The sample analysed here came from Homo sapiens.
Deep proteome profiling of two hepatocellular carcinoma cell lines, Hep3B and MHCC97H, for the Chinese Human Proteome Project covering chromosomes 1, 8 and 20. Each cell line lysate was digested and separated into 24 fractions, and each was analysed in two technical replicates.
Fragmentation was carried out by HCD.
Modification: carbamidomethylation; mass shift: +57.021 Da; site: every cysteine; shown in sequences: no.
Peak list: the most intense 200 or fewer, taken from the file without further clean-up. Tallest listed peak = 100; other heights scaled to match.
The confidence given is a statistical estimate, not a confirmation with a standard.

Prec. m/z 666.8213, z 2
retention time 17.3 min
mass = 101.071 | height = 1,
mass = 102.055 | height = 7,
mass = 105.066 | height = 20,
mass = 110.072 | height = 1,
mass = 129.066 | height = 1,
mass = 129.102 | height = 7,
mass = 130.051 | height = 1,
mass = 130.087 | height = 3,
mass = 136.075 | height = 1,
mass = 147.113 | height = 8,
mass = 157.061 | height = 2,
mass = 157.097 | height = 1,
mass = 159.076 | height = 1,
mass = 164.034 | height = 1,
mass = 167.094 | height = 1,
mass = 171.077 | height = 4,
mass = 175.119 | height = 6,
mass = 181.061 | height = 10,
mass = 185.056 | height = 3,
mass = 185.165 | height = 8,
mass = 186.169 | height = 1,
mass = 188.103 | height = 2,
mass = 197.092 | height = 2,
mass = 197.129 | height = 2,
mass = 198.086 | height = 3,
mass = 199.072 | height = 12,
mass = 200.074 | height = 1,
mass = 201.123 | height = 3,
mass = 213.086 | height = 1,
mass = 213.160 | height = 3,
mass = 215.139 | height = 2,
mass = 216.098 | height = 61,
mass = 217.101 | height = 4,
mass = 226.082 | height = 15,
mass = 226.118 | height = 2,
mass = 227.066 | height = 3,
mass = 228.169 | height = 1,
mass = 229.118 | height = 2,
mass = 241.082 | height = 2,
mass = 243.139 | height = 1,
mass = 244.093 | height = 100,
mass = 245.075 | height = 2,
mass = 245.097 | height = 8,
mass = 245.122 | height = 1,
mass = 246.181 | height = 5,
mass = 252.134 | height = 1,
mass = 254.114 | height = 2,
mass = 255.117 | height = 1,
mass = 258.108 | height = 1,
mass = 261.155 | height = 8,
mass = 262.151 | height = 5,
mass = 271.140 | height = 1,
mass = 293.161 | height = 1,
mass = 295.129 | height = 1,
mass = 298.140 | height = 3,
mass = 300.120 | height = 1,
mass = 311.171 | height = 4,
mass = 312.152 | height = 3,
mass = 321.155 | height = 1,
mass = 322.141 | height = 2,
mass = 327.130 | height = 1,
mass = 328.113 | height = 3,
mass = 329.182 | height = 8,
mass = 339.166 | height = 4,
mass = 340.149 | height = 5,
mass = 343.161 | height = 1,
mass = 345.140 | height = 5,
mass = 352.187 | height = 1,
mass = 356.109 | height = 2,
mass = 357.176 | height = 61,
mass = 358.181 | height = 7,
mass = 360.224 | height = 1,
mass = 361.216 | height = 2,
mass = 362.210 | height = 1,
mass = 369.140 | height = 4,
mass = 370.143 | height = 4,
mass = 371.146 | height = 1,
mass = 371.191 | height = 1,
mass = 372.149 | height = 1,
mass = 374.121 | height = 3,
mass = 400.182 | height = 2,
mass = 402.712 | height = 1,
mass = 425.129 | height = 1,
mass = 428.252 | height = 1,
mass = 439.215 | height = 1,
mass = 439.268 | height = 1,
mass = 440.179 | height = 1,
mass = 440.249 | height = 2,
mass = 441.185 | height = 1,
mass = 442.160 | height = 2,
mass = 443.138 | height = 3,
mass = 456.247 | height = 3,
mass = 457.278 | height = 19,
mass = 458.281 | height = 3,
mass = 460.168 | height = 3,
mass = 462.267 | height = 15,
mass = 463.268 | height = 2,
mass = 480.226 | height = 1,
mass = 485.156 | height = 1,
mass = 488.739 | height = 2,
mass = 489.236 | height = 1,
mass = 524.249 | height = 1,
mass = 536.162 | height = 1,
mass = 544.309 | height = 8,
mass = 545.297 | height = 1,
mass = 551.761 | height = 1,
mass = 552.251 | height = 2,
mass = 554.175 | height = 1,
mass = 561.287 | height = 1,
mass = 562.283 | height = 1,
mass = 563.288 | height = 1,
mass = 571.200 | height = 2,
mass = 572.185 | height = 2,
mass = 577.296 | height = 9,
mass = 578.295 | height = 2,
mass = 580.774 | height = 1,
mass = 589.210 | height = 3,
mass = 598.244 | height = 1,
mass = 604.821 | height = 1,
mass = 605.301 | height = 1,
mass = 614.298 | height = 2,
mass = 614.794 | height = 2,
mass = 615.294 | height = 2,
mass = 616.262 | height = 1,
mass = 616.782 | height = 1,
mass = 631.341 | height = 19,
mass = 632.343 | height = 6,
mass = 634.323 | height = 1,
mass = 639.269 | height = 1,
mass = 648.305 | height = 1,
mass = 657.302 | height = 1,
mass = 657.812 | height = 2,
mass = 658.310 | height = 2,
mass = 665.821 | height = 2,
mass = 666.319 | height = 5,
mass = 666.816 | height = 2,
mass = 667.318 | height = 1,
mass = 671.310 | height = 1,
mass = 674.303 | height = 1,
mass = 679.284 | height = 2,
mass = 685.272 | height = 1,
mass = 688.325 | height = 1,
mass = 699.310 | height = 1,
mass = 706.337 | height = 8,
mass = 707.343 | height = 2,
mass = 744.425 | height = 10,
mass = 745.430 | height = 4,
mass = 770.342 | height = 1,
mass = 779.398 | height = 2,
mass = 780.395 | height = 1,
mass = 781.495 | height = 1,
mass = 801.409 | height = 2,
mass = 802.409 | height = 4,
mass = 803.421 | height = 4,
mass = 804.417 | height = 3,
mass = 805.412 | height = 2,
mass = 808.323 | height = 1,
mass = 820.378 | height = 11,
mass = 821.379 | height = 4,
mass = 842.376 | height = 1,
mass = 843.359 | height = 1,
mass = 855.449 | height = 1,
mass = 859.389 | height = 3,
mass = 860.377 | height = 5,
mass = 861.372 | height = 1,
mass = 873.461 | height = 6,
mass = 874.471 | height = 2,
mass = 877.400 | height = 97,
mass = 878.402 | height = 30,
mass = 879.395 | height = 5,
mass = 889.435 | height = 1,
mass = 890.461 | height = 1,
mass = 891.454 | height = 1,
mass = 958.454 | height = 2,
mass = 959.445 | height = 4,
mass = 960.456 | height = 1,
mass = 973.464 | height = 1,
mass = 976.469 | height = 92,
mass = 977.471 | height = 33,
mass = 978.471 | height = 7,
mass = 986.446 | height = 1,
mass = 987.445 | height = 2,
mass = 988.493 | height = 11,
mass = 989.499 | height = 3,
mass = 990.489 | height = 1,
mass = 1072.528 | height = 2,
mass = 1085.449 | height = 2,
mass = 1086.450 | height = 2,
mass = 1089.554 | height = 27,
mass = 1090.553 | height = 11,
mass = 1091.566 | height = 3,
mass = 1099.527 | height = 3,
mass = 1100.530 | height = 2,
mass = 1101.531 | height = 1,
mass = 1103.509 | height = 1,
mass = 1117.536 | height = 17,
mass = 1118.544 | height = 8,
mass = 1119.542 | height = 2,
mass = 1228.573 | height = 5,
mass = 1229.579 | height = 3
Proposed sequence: NEIVGNEDTVSR
P(correct): 0.99
Runners-up: none close
Chemical formula: C53H89N17O23
Calculated monoisotopic mass: 1331.6317 Da
Precursor mass error: -2.8 ppm
Matched intensity: 66%
Bond coverage: 10 of 11
Order not fixed by the main ion series: N1-E2
Fragment assignments: 244.093 b2, 877.400 y8, 976.469 y9, 216.098 a2, 357.176 b3, 977.471 y9 M+1, 878.402 y8 M+1, 1089.554 y10, 462.267 y4, 226.082 b2-H2O, 1090.553 y10 M+1, 820.378 y7, 577.296 y5, 706.337 y6, 329.182 a3, 245.097 b2 M+1, 185.165 int IV-CO, 358.181 b3 M+1, 129.102 int VG-CO, 978.471 y9 M+2, 102.055 immonium E, 175.119 y1, 262.151 y2, 340.149 b3-NH3, 860.377 y8-NH3, 339.166 b3-H2O, 959.445 y9-NH3, 217.101 a2 M+1, 821.379 y7 M+1, 213.160 int IV, 460.168 int NEDT, 456.247 b4, 859.389 y8-H2O, 201.123 int TV, 1091.566 y10 M+2, 227.066 b2-NH3, 361.216 y3, 245.075 int ED, 707.343 y6 M+1, 463.268 y4 M+1, 958.454 y9-H2O, 658.310 p-NH3^2+, 578.295 y5 M+1, 488.739 y9^2+, 657.812 p-H2O^2+, 400.182 int VGNE, 1072.528 y10-NH3, 960.456 y9-NH3 M+1, 157.097 int VG, 861.372 y8-NH3 M+1, 480.226 y9-NH3^2+, 439.215 b4-NH3, 271.140 int VGN, 688.325 y6-H2O, 245.122 y2-NH3, 186.169 int IV-CO M+1, 428.252 a4